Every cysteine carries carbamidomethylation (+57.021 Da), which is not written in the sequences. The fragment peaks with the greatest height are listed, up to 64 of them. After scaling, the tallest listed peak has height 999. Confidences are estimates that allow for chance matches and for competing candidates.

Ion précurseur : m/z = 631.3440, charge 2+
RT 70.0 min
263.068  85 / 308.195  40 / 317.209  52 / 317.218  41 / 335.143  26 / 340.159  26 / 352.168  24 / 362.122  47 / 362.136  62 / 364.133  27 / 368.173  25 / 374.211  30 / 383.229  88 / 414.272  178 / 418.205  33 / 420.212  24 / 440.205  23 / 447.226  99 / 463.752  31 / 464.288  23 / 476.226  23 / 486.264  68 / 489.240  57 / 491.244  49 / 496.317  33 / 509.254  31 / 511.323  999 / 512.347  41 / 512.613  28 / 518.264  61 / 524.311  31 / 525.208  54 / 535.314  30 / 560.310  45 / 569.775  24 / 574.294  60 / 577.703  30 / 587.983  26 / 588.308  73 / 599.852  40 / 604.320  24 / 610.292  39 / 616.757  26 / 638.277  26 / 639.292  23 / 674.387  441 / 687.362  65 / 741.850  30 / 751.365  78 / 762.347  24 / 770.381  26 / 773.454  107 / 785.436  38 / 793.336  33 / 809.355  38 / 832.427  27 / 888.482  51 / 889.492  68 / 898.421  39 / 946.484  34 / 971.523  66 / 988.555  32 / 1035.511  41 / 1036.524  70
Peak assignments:
- 263.068: M(ox)D internal
- 308.195: PPL internal
- 317.218: y3
- 362.136: M(ox)DV internal
- 374.211: b3
- 414.272: y4
- 486.264: y9-CH4SO^2
- 489.240: b4
- 509.254: y9-H2O^2
- 511.323: y5
- 518.264: y9^2
- 524.311: b5-CH4SO
- 560.310: a5
- 588.308: b5
- 674.387: y6
- 751.365: b6
- 773.454: y7
- 888.482: y8
- 971.523: y9-CH4SO
- 1035.511: y9
Match: LLM(ox)DVYPPLGK (99%)
Elemental formula: C59H96N12O16S | Error: -4.2 ppm | Bond coverage: 7 of 10 | From protein: Dolichyl-phosphate-mannose--protein mannosyltransferase 1 (ogm1, O13898) | Location: 77-87 | Neutral mass: 1260.673 Da | Residues whose order the peaks leave open: L9-K11

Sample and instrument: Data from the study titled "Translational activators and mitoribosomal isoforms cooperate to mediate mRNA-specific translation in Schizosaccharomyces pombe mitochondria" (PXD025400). Species: Schizosaccharomyces pombe 927. Recorded for this sample: material: mitochondria; extract: anti-cMyc immunoprecipitate. For digestion, trypsin was used. For these measurements the instrument was timsTOF Pro.